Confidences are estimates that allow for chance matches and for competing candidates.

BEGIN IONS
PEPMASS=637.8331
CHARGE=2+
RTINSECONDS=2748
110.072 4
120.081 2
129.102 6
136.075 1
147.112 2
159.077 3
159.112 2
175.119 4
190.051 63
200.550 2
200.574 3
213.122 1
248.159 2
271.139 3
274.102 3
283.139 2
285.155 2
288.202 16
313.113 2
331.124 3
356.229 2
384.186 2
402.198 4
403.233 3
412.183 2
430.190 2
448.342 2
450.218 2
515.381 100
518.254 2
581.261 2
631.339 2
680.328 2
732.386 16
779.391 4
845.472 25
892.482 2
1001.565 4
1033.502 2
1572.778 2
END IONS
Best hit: TGDGVITIDDLR (confidence 99%)
Monoisotopic mass: 1273.6514 Da
Share of listed intensity explained: 29%
Source protein: Calcyphosin-like protein (409367, A0A7M7R3B3)
Taxon: Apis mellifera
Stretches of unproven order: T1-G2
Assigned peaks:
175.119,y1
288.202,y2
403.233,y3
518.254,y4
631.339,y5
732.386,y6
845.472,y7
1001.565,y9
159.077,b2
274.102,b3
331.124,b4
430.190,b5
313.113,b4-H2O
412.183,b5-H2O
402.198,a5
Apparently also in the isolation window: VGNLIVVMSDTK (2+, m/z 638.35): y1 147.112, y2 248.159, b3 271.139, y4 450.218, y5 581.261, y6 680.328, y7 779.391, y8 892.482

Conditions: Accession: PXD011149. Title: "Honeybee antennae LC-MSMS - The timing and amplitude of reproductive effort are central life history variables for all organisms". The biological material was derived from Apis mellifera. Proteins were digested with trypsin. MS used: Q Exactive.